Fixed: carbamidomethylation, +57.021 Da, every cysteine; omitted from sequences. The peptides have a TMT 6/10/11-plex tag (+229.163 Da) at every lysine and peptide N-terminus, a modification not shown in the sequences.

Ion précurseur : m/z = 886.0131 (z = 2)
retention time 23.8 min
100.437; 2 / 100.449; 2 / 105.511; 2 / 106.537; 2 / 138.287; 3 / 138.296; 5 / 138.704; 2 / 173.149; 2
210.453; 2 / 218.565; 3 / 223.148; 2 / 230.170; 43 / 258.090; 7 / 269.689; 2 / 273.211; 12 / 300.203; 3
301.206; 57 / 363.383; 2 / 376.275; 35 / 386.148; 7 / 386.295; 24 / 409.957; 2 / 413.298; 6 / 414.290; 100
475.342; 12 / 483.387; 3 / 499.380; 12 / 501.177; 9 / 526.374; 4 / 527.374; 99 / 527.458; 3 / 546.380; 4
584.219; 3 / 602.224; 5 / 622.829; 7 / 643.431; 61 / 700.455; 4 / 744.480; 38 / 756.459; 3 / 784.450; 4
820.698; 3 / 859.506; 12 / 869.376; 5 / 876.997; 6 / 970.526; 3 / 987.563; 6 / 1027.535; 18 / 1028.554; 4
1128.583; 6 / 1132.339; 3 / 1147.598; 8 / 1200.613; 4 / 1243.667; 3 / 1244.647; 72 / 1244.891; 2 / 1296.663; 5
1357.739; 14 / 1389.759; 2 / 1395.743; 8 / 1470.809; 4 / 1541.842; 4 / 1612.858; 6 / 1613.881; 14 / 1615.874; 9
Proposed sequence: AILPCQDTPAVK
Probability: 0.99
Monoisotopic mass: 1770.0115 Da; Matched intensity: 85%; Cleavages seen: 11 of 11
Ions assigned:
100.437; 2 <?> / 100.449; 2 <?> / 105.511; 2 <?> / 106.537; 2 <?> / 138.287; 3 <?> / 138.296; 5 <?> / 138.704; 2 <?> / 173.149; 2 <?>
210.453; 2 <?> / 218.565; 3 <?> / 223.148; 2 <?> / 230.170; 43 <intact tag> / 258.090; 7 <int PC> / 269.689; 2 <?> / 273.211; 12 <a(1)> / 300.203; 3 <?>
301.206; 57 <b(1)> / 363.383; 2 <?> / 376.275; 35 <y(1)> / 386.148; 7 <int PCQ> / 386.295; 24 <a(2)> / 409.957; 2 <?> / 413.298; 6 <?> / 414.290; 100 <b(2)>
475.342; 12 <y(2)> / 483.387; 3 <?> / 499.380; 12 <a(3)> / 501.177; 9 <int PCQD> / 526.374; 4 <?> / 527.374; 99 <b(3)> / 527.458; 3 <?> / 546.380; 4 <y(3)>
584.219; 3 <?> / 602.224; 5 <int PCQDT> / 622.829; 7 <y(9)++> / 643.431; 61 <y(4)> / 700.455; 4 <?> / 744.480; 38 <y(5)> / 756.459; 3 <a(5)> / 784.450; 4 <b(5)>
820.698; 3 <?> / 859.506; 12 <y(6)> / 869.376; 5 <?> / 876.997; 6 <precursor-H2O++> / 970.526; 3 <?> / 987.563; 6 <y(7)> / 1027.535; 18 <b(7)> / 1028.554; 4 <?>
1128.583; 6 <b(8)> / 1132.339; 3 <?> / 1147.598; 8 <y(8)> / 1200.613; 4 <?> / 1243.667; 3 <?> / 1244.647; 72 <y(9)> / 1244.891; 2 <?> / 1296.663; 5 <?>
1357.739; 14 <y(10)> / 1389.759; 2 <?> / 1395.743; 8 <b(11)> / 1470.809; 4 <y(11)> / 1541.842; 4 <?> / 1612.858; 6 <?> / 1613.881; 14 <?> / 1615.874; 9 <?>

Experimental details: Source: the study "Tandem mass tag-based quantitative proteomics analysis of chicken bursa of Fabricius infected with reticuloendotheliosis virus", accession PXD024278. Origin (species): Gallus gallus. Sample conditions: strain: specific-pathogen-free chicken; material: bursa of Fabricius; fraction: 5. enzyme=trypsin. Fragmentation was carried out by HCD, with Q Exactive Plus as the instrument.